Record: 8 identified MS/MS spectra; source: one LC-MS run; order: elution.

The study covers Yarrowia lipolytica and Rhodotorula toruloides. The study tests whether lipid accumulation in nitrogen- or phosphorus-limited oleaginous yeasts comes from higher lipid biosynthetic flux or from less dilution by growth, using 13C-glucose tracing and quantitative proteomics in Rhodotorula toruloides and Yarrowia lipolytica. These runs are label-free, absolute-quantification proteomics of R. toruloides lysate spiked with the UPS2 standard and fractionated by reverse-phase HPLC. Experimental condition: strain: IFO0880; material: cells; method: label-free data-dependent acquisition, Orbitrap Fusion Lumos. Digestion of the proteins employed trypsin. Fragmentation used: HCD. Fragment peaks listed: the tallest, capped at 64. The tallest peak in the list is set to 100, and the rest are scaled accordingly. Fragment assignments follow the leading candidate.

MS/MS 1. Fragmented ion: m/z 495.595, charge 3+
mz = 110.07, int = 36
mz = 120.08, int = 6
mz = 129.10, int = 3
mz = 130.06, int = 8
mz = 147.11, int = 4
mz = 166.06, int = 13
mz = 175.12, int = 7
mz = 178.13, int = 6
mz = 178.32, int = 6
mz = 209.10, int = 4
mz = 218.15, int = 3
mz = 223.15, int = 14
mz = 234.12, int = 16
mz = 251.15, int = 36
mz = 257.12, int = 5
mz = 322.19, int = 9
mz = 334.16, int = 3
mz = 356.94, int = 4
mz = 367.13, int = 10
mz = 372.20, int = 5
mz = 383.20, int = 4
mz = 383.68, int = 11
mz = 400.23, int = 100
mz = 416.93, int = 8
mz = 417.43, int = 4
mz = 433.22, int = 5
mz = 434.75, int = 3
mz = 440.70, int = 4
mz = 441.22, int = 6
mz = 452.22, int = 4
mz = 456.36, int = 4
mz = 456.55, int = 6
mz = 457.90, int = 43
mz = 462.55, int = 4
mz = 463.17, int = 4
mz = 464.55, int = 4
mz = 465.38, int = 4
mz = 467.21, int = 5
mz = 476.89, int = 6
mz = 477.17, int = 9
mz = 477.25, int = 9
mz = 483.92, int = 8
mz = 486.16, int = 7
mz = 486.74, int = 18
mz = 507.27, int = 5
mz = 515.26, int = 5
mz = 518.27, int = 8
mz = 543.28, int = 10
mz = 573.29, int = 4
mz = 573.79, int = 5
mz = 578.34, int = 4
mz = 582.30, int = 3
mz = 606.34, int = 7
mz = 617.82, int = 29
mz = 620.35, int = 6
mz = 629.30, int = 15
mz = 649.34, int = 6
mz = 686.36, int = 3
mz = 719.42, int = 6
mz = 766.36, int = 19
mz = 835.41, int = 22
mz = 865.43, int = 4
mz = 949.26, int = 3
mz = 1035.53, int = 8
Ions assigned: 175.12: y1 +R; 400.23: y4 +PGA; 515.26: y5 +D; 629.30: y6 +N; 766.36: y7 +H; 383.68: y7^2; 865.43: y8 +V; 433.22: y8^2; 1035.53: y10 +GL; 518.27: y10^2; 582.30: y11^2 +Q; 617.82: y12^2 +A; 457.90: y13^3 +H; 251.15: b2 +LH; 322.19: b3 +A; 507.27: b5 +QG; 620.35: b6 +L; 719.42: b7 +V; 543.28: b10^2 +HND; 383.20: y4-NH3; 573.29: y11-H2O^2; 573.79: y11-NH3^2; 477.25: b9-NH3^2; 223.15: a2; 209.10: int HA; 257.12: int AQG; 367.13: int HND; 110.07: imm(H)
Proposed peptides:
  LHAQGLVHNDPGAR (firm)
Bonds covered: 11 of 13
Species: Rhodotorula toruloides

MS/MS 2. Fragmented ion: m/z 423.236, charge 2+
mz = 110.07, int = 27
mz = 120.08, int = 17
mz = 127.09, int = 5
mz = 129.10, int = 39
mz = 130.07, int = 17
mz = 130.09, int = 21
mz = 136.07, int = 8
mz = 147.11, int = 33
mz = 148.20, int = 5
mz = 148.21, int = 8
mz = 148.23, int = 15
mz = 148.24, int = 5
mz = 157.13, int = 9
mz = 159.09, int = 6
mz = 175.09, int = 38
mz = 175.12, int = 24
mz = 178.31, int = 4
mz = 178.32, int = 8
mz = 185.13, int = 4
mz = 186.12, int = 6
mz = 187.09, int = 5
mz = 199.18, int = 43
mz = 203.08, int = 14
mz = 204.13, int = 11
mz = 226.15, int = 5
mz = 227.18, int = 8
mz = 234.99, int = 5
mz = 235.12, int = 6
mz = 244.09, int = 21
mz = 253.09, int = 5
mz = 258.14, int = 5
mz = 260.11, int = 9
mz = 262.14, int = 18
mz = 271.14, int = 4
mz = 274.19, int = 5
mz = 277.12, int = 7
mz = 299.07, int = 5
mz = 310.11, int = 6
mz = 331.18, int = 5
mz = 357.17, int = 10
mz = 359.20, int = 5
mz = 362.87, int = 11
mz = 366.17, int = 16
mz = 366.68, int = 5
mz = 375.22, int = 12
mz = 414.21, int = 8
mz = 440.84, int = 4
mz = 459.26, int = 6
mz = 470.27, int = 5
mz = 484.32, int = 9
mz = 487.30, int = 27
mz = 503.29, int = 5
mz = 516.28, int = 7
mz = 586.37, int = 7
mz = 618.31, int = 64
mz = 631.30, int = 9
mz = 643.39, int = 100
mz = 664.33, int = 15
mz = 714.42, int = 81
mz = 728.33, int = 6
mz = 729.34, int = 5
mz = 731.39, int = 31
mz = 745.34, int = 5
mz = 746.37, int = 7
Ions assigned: 175.12: y1 +R; 274.19: y2 +V; 487.30: y4 +NV; 586.37: y5 +V; 643.39: y6 +G; 714.42: y7 +A; 203.08: b2 +MA; 260.11: b3 +G; 470.27: y4-NH3; 175.09: a2; 271.14: int GVN
Proposed peptides:
  MAGVNVVR (firm)
Bonds covered: 6 of 7

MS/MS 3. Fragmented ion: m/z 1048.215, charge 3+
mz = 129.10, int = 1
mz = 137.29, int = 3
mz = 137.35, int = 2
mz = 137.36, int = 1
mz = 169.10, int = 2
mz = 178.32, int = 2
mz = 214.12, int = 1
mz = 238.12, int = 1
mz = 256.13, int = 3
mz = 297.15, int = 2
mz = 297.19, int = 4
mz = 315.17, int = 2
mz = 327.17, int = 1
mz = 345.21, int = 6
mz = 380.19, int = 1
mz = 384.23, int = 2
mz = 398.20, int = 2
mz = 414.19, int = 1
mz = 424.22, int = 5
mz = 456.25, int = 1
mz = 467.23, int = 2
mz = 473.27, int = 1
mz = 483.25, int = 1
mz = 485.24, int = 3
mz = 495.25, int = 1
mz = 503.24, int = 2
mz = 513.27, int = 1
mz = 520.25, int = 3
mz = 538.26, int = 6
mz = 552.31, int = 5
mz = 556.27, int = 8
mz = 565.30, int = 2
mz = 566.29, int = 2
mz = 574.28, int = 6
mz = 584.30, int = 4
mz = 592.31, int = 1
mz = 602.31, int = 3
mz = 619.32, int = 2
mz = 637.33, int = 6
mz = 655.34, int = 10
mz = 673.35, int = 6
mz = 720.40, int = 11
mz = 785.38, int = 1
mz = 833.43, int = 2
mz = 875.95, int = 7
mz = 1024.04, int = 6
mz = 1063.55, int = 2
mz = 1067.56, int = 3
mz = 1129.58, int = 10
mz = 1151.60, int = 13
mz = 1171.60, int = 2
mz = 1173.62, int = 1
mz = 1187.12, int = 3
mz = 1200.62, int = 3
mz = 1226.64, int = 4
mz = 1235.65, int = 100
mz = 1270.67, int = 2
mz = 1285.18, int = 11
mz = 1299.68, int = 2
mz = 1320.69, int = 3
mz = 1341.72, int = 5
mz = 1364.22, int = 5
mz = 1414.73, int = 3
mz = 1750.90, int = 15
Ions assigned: 345.21: y3 +PTK; 473.27: y4 +Q; 833.43: y8; 1129.58: y11 +PAQ; 565.30: y11^2; 1200.62: y12 +A; 1299.68: y13 +V; 1750.90: y18; 875.95: y18^2; 1024.04: y21^2 +PAK; 1067.56: y22^2 +S; 1151.60: y24^2 +PA; 1187.12: y25^2 +A; 1235.65: y26^2 +P; 1285.18: y27^2 +V; 1320.69: y28^2 +A; 1364.22: y29^2 +S; 214.12: b3 +AAA; 315.17: b4 +T; 503.24: b6 +TS; 574.28: b7 +A; 673.35: b8 +V; 129.10: y1-H2O; 456.25: y4-NH3; 1226.64: y26-H2O^2; 297.15: b4-H2O; 398.20: b5-H2O; 485.24: b6-H2O; 556.27: b7-H2O; 655.34: b8-H2O; 169.10: int PA; 238.12: int PAS-H2O; 256.13: int PAS; 297.19: int PAK; 327.17: int QPT; 384.23: int SPAK; 424.22: int PAPAS; 552.31: int PASPAK
Proposed peptides:
  AAATTSAVPAPASPAKPPAADVAPAQSSSVQPTK (firm)
Bonds covered: 17 of 33
Species: Rhodotorula toruloides

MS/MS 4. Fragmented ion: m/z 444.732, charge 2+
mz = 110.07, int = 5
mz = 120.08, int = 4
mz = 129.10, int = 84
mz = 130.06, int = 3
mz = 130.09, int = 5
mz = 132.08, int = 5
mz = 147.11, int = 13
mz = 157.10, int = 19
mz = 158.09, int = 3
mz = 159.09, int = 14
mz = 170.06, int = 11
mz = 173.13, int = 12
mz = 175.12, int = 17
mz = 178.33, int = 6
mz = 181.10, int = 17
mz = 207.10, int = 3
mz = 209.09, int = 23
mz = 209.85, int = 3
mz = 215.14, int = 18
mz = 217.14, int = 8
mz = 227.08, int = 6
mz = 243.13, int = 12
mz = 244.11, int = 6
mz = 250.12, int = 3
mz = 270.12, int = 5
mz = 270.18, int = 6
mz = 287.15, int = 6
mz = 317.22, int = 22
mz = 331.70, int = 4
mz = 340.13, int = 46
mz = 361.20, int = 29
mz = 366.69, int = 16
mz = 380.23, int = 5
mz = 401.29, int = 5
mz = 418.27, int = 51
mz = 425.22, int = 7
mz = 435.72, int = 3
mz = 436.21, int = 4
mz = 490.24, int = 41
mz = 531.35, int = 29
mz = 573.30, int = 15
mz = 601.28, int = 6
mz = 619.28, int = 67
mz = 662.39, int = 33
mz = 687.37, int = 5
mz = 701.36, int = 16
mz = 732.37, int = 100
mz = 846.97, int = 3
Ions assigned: 175.12: y1 +R; 361.20: y2 +W; 490.24: y3 +E; 619.28: y4 +E; 732.37: y5 +L; 366.69: y5^2; 157.10: b2 +GV; 270.18: b3 +L; 158.09: y1-NH3; 601.28: y4-H2O; 129.10: a2; 436.21: precursor-NH3^2; 215.14: int LE-CO; 243.13: int LE; 159.09: imm(W)
Proposed peptides:
  GVLEEWR (firm)
Bonds covered: 5 of 6

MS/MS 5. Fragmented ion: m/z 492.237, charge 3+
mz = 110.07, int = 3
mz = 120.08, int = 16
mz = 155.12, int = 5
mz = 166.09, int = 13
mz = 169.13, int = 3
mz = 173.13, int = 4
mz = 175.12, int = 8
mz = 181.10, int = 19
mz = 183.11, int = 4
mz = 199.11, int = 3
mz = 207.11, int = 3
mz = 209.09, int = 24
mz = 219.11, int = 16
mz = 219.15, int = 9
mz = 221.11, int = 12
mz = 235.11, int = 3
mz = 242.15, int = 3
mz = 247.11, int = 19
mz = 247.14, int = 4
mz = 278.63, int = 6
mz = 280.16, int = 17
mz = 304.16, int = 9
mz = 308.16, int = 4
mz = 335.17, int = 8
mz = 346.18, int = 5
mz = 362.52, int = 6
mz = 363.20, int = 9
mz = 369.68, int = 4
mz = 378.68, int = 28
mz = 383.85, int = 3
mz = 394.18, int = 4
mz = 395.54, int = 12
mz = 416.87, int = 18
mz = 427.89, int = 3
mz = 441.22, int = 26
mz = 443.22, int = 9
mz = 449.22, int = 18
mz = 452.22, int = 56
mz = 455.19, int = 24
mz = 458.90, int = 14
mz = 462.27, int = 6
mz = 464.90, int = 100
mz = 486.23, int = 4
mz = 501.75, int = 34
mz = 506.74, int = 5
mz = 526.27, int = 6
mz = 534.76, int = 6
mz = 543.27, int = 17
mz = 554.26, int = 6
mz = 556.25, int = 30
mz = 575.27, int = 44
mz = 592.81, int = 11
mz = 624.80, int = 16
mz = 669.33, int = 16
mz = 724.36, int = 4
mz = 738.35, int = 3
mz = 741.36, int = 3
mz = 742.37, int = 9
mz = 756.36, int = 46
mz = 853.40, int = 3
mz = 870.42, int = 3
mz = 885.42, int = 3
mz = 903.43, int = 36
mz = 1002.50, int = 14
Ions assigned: 175.12: y1 +R; 304.16: y2 +E; 441.22: y3 +H; 221.11: y3^2; 556.25: y4 +D; 278.63: y4^2; 669.33: y5 +L; 335.17: y5^2; 756.36: y6 +S; 378.68: y6^2; 903.43: y7 +F; 452.22: y7^2; 1002.50: y8 +V; 501.75: y8^2; 575.27: y9^2 +M(ox); 383.85: y9^3; 624.80: y10^2 +V; 416.87: y10^3; 449.22: y11^3 +P; 738.35: y6-H2O; 369.68: y6-H2O^2; 885.42: y7-H2O; 443.22: y7-H2O^2; 543.27: y9-CH4SO^2; 592.81: y10-CH4SO^2; 209.09: b2-H2O; 308.16: b3-H2O; 455.19: b4-H2O; 554.26: b5-H2O; 199.11: a2; 486.23: precursor-H2O^3; 207.11: int FS-CO; 219.11: int VM(ox)-CO; 219.15: int VF-CO; 235.11: int FS; 247.11: int VM(ox); 247.14: int VF; 346.18: int VM(ox)V; 394.18: int M(ox)VF; 110.07: imm(H); 120.08: imm(F)
Proposed peptides:
  EPVM(ox)VFSLDHER (firm)
Bonds covered: 11 of 11

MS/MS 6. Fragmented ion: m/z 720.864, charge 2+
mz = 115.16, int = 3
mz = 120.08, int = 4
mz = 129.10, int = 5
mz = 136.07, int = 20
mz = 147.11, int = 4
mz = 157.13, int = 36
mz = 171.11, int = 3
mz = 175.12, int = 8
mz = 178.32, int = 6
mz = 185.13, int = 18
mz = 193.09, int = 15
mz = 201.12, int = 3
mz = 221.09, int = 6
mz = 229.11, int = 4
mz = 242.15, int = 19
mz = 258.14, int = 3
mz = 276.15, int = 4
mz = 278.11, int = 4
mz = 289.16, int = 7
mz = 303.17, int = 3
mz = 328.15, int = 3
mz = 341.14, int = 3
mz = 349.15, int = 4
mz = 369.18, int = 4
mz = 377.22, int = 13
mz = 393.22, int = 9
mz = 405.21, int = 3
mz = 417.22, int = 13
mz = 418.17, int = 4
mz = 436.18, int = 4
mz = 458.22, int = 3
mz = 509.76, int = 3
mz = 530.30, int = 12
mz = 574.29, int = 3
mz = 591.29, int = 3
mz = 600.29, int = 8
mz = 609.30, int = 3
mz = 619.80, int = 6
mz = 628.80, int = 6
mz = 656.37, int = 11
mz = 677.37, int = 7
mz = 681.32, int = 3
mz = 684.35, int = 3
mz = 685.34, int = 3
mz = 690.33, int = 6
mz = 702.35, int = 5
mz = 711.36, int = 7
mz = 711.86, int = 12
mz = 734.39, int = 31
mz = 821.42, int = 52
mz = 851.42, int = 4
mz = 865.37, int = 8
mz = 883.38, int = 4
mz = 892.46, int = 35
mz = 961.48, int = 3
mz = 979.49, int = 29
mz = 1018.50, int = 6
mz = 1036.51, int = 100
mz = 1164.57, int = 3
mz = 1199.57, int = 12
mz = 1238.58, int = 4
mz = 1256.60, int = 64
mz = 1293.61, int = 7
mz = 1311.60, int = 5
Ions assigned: 175.12: y1 +R; 289.16: y2 +N; 417.22: y3 +Q; 530.30: y4 +L; 677.37: y5 +F; 734.39: y6 +G; 821.42: y7 +S; 892.46: y8 +A; 979.49: y9 +S; 1036.51: y10 +G; 1199.57: y11 +Y; 600.29: y11^2; 1256.60: y12 +G; 628.80: y12^2; 685.34: y13^2 +I; 185.13: b2 +AI; 242.15: b3 +G; 405.21: b4 +Y; 961.48: y9-H2O; 1018.50: y10-H2O; 509.76: y10-H2O^2; 591.29: y11-H2O^2; 1238.58: y12-H2O; 619.80: y12-H2O^2; 157.13: a2; 377.22: a4; 711.86: precursor-H2O^2; 171.11: int IG; 193.09: int GY-CO; 221.09: int GY; 278.11: int GYG; 120.08: imm(F); 136.07: imm(Y)
Proposed peptides:
  AIGYGSASGFLQNR (firm)
Bonds covered: 13 of 13

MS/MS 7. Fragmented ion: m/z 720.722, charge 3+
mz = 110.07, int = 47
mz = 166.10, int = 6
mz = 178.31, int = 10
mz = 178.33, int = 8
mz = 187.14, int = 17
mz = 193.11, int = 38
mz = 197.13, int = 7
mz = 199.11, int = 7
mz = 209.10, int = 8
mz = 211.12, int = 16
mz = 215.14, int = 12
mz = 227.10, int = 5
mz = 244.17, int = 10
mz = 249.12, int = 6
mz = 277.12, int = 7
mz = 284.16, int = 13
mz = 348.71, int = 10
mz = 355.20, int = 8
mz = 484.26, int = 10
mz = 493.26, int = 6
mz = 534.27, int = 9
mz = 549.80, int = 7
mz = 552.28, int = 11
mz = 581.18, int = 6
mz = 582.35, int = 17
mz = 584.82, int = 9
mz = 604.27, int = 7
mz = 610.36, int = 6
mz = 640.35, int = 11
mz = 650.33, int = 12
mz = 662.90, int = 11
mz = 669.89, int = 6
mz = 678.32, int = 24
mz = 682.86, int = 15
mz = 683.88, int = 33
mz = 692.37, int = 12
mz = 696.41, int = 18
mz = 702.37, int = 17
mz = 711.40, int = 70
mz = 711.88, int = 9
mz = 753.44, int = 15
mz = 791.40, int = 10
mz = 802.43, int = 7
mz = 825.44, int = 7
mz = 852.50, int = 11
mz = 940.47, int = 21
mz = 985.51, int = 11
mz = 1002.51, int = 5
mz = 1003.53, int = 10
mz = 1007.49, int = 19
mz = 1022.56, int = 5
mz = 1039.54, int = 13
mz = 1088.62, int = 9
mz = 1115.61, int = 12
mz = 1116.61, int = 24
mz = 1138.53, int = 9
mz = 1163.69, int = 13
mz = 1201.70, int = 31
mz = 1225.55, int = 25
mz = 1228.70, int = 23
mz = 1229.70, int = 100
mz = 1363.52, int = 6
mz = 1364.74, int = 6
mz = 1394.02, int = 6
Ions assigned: 244.17: y2 +PK; 696.41: y6; 348.71: y6^2; 825.44: y7 +E; 940.47: y8 +D; 1039.54: y9 +V; 682.86: y12^2 +PEV; 802.43: y15^2 +APA; 215.14: b2 +TL; 1022.56: b11; 197.13: b2-H2O; 355.20: b4-H2O; 610.36: b7-H2O; 187.14: a2
Proposed peptides:
  TLASIAAPAPEVVDEPQVQPK (good)
Bonds covered: 9 of 20

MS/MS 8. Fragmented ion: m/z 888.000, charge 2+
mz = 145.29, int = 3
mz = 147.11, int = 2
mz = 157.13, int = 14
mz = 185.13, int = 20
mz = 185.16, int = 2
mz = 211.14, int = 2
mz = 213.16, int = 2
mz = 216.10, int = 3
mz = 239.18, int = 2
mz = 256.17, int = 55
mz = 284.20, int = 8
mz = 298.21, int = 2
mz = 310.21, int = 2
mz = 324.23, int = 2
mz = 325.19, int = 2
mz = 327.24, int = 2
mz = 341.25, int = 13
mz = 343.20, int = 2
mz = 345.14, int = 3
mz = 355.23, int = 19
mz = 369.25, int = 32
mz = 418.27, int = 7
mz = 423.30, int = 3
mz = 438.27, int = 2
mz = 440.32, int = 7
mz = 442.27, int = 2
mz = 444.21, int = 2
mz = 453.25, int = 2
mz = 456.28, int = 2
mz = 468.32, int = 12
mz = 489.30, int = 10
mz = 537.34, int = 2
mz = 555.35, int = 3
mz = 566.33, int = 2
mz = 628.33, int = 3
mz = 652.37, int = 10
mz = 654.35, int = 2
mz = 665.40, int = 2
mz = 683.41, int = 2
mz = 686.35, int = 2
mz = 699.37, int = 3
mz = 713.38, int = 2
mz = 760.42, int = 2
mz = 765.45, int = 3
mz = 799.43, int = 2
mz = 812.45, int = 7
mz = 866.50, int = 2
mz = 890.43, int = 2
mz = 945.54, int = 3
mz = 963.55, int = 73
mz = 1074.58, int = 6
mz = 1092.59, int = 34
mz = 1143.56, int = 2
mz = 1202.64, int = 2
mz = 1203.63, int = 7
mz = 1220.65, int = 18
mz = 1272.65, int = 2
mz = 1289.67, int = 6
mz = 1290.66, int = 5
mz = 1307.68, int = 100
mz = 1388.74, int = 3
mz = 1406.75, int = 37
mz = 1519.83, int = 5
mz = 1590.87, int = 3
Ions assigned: 147.11: y1 +K; 418.27: y4 +GTI; 489.30: y5 +A; 652.37: y6 +Y; 765.45: y7 +L; 866.50: y8 +T; 963.55: y9 +P; 1092.59: y10 +E; 1220.65: y11 +Q; 1307.68: y12 +S; 654.35: y12^2; 1406.75: y13 +V; 1519.83: y14 +L; 760.42: y14^2; 1590.87: y15 +A; 185.13: b2 +AI; 256.17: b3 +A; 369.25: b4 +L; 468.32: b5 +V; 555.35: b6 +S; 683.41: b7 +Q; 812.45: b8 +E; 945.54: y9-H2O; 1074.58: y10-H2O; 1202.64: y11-H2O; 1203.63: y11-NH3; 1289.67: y12-H2O; 1290.66: y12-NH3; 1388.74: y13-H2O; 537.34: b6-H2O; 665.40: b7-H2O; 157.13: a2; 341.25: a4; 440.32: a5; 185.16: int LV-CO; 213.16: int LV; 216.10: int SQ; 284.20: int ALV; 298.21: int IAL; 343.20: int AGTI; 345.14: int SQE; 444.21: int VSQE
Proposed peptides:
  AIALVSQEPTLYAGTIK (firm)
Bonds covered: 13 of 16